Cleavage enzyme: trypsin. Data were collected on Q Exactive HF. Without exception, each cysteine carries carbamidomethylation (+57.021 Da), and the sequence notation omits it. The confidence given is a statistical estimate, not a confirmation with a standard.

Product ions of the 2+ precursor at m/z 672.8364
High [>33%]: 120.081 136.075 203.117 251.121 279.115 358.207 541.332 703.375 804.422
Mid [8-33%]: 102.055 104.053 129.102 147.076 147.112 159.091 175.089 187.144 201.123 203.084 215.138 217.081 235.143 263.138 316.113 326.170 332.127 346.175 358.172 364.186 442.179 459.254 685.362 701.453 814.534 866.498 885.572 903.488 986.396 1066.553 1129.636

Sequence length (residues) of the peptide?
The peptide has 12 residues.

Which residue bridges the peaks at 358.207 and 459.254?
Gap 101.047: threonine (T), residue mass 101.048.

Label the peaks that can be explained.
104.053 is immonium M, 120.081 is immonium F, 129.102 is y1-H2O, 136.075 is immonium Y, 147.112 is y1, 201.123 is internal-VT, 235.143 is internal-YV-CO, 251.121 is a2, 263.138 is internal-YV, 279.115 is b2, 346.175 is internal-TPF, 358.207 is y4, 364.186 is internal-YVT, 442.179 is b3, 459.254 is y5, 685.362 is y7-H2O, 703.375 is y7, 804.422 is y8, 903.488 is y9, 1066.553 is y10

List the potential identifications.
FMYVTPFTPGGK - 0.99